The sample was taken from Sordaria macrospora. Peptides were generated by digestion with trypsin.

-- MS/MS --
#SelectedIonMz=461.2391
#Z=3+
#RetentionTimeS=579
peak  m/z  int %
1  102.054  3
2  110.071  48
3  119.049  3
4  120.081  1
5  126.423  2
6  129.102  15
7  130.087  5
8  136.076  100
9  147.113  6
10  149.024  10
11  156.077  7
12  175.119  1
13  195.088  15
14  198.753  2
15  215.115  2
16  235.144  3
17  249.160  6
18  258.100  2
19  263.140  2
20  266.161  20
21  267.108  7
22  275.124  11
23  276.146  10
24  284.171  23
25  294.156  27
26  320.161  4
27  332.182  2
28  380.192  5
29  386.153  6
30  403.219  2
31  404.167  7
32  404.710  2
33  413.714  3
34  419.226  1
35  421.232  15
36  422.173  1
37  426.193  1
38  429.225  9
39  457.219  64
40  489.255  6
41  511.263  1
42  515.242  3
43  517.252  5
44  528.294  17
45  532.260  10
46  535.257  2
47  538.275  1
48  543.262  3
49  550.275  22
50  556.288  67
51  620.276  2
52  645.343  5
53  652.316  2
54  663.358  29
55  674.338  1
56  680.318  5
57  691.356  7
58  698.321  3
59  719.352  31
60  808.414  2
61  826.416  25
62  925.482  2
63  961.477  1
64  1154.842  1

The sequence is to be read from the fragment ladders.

Precursor m/z 461.2391 at 3+ works out to 1380.695 Da neutral mass.

y ladder as read from the C-terminus, with water plus a proton (19.018) as the base:
y1 147.113: +128.095 = K
y2 284.171: +137.058 = H
y3 421.232: +137.061 = H
y4 550.275: +129.043 = E
y5 663.358: +113.083 = L/I
y6 826.416: +163.058 = Y
y7 925.482: +99.066 = V
What remains between the final y ion and the whole peptide (MH+)? 456.22 = an open gap

The b ions, taken from the N-terminus, build up from a proton (1.007):
b2 195.088: +194.081 = a gap consistent with G + H
b3 294.156: +99.068 = V
b4 457.219: +163.063 = Y
b5 556.288: +99.069 = V
b6 719.352: +163.064 = Y
b8 961.477: +242.125 = a gap consistent with E + L/I, or K + N
Whole peptide (MH+, less water) minus the last b ion: 402.22 = an open gap

Combined: <194.081>VYVYLEHHK. These steps give only the mass of each gap. Leu and Ile weigh the same, so both are written L.

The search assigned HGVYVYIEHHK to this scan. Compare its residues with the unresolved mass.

- HG: calculated 194.080, observed 194.081
Its calculated mass is 1380.694 Da, and the precursor gives 1380.695.

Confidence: almost certain
Peak assignments: 102.054 is imm. E, 110.071 is imm. H, 129.102 is y1-H2O, 130.087 is y1-NH3, 136.076 is imm. Y, 147.113 is y1, 195.088 is b2, 235.144 is int(VY-CO), 263.140 is int(VY), 266.161 is a3, 267.108 is int(EH), 275.124 is int(HH), 276.146 is b3-H2O, 284.171 is y2, 294.156 is b3, 320.161 is int(GVY), 332.182 is y5^2, 380.192 is int(IEH), 403.219 is y3-H2O, 404.167 is int(EHH), 404.710 is y6-H2O^2, 413.714 is y6^2, 419.226 is int(GVYV), 421.232 is y3, 429.225 is a4, 457.219 is b4, 517.252 is int(IEHH), 528.294 is a5, 532.260 is y4-H2O, 538.275 is b5-H2O, 550.275 is y4, 556.288 is b5, 645.343 is y5-H2O, 663.358 is y5, 691.356 is p^2, 719.352 is b6, 808.414 is y6-H2O, 826.416 is y6, 925.482 is y7, 961.477 is b8